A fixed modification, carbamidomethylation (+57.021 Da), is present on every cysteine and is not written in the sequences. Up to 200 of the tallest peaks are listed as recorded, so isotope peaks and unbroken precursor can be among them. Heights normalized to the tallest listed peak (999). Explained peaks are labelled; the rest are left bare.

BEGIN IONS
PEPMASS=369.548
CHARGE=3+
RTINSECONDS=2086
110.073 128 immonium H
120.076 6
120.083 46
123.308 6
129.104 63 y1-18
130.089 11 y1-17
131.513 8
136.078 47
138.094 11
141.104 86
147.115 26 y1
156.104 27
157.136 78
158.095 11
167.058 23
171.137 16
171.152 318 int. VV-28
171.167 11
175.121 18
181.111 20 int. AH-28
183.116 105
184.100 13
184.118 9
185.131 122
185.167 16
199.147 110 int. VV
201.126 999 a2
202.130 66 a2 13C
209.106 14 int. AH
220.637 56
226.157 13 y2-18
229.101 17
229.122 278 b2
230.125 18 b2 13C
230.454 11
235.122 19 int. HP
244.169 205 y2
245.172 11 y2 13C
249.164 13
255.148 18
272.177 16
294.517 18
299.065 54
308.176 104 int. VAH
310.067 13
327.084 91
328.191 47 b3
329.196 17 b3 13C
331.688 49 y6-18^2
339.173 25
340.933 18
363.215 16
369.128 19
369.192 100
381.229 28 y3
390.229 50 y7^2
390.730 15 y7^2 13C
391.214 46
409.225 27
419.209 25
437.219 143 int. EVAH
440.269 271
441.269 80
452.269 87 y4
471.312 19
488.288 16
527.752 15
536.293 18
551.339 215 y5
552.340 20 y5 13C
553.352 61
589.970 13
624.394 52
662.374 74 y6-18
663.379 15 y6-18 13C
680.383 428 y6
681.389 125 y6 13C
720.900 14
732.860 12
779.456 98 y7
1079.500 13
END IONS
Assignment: DLVVEVAHPK (very high)
Modified residues: none | Molecular formula: C50H83N13O15 | Theoretical neutral mass: 1105.6132 Da | Matched intensity: 68% | Bonds covered: 8 of 9 | From protein: Aspartate dehydrogenase domain-containing protein (ASPDH, A6ND91) | Species: Homo sapiens | Measured neutral mass: 1105.622 Da | Stretches of unproven order: D1-L2

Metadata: The specimen is from Homo sapiens. Ion dissociation was performed by HCD.